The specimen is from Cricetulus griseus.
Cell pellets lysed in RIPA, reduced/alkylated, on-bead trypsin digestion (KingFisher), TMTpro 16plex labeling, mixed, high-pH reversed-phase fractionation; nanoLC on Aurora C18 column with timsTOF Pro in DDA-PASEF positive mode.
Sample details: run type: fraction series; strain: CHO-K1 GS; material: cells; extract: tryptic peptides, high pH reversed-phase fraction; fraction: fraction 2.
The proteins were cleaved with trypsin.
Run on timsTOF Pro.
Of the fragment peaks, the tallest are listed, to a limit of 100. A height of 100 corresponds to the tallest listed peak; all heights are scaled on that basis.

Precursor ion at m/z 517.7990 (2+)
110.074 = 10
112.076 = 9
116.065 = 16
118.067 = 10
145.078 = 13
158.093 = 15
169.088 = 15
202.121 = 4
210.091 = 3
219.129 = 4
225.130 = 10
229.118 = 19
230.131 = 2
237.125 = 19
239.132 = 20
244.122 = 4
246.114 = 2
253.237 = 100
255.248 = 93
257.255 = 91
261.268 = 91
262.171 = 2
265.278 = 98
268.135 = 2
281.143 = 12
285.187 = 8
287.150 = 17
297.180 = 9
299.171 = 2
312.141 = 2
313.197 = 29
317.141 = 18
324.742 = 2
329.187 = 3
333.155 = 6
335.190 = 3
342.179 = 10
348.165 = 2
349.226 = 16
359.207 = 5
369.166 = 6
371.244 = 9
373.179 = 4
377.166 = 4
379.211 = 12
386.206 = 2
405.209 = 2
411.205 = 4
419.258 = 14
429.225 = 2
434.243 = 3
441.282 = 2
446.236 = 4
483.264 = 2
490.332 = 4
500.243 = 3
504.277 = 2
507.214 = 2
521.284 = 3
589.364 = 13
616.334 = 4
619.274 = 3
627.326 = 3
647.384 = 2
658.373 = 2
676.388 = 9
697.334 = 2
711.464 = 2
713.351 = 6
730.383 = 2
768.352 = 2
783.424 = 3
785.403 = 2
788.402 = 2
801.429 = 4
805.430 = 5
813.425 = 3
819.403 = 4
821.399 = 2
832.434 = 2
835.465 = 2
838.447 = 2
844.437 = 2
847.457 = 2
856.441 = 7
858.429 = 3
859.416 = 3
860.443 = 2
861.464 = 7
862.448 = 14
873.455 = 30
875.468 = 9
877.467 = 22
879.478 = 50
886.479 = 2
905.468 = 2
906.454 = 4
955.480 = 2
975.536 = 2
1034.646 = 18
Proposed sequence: [TMTpro]-NVASPSR, uncertain, 55%
Peak labels:
158.09	y1-NH3
342.18	y3-NH3
359.21	y3
419.26	b1
446.24	y4
490.33	a2
500.24	y5-NH3
589.36	b3
616.33	y6
658.37	b4-H2O
676.39	b4